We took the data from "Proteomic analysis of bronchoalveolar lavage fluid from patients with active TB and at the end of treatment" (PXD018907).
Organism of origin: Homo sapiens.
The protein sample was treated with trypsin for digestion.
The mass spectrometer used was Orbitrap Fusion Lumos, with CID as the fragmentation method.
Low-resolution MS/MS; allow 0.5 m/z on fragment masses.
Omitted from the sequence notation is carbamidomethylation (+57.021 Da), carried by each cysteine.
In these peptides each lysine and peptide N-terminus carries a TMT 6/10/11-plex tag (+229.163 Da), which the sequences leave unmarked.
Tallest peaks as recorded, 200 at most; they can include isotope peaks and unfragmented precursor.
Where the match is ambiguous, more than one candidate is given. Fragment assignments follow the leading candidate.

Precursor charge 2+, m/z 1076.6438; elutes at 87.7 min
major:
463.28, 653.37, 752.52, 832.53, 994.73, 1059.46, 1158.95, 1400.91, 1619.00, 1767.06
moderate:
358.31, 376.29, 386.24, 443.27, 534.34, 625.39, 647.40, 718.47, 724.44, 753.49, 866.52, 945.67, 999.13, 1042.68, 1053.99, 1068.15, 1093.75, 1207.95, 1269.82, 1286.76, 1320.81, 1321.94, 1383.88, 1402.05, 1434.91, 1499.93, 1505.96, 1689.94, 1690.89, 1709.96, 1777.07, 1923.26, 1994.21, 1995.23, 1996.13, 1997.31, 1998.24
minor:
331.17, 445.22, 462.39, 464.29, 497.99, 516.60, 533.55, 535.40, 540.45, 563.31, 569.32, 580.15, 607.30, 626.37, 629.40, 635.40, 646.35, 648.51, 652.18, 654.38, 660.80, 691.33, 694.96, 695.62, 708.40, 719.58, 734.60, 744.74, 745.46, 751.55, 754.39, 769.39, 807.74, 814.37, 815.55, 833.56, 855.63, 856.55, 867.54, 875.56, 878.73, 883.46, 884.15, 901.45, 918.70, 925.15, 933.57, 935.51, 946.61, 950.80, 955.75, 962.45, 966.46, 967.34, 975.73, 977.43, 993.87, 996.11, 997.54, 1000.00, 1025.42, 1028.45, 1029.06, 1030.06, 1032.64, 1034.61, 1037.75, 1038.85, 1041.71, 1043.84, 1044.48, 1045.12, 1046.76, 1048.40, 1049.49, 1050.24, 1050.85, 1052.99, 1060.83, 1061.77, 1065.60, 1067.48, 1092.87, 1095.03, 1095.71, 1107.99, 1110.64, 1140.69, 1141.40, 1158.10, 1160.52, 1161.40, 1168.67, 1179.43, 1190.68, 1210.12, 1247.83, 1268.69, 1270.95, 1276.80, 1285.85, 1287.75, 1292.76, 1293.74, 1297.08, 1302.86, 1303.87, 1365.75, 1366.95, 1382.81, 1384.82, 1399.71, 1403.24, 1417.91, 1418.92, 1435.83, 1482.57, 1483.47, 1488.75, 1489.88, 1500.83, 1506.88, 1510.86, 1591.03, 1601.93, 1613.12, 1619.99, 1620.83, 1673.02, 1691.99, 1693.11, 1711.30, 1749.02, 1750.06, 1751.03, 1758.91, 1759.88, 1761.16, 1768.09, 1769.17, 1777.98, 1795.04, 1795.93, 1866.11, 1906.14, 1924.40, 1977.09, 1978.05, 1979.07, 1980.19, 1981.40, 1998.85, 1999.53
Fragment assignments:
y1	376.29
y2	463.28
y3	534.34
y4	647.40
y5	718.47
y6	832.53
y7	945.67
y8	1059.46
y9	1158.95
y10	1286.76
y11	1400.91
y12	1499.93
y13	1613.12
y14	1709.96
y15	1767.06
y16	1866.11
b2	386.24
b3	443.27
b4	540.45
b5	653.37
b6	752.52
b7	866.52
b8	994.73
b9	1093.75
b10	1207.95
b11	1320.81
b12	1434.91
b13	1505.96
b14	1619.00
b15	1689.94
b16	1777.07
y6-NH3	815.55
y8-H2O	1041.71
y8-NH3	1042.68
y10-H2O	1268.69
y10-NH3	1269.82
y11-NH3	1383.88
y14-NH3	1693.11
b11-H2O	1302.86
b12-NH3	1417.91
b14-NH3	1601.93
b15-NH3	1673.02
b16-H2O	1758.91
a5	625.39
a6	724.44
a2 or y1-H2O	358.31
y2 M+1	464.29
y3 M+1	535.40
y4 M+1	648.51
b5 M+1	654.38
y5 M+1	719.58
b6 M+1	753.49
y6 M+1	833.56
b7 M+1	867.54
y7 M+1	946.61
y8-NH3 M+1	1043.84
y10-NH3 M+1	1270.95
y10 M+1	1287.75
b11 M+1	1321.94
y11-NH3 M+1	1384.82
y11 M+1	1402.05
b12-NH3 M+1	1418.92
b12 M+1	1435.83
y12 M+1	1500.83
b13 M+1	1506.88
b14 M+1	1619.99
b15 M+1	1690.89
y15 M+1	1768.09
b16 M+1	1777.98
Potential peptides:
1. GVGPLVNQVNINALASK (99%)
Modifications: only the fixed ones
Mass error: -2.4 ppm
Share of listed intensity explained: 74%
Bonds covered: 16 of 16
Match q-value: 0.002
Cleavage: one end was not made by the enzyme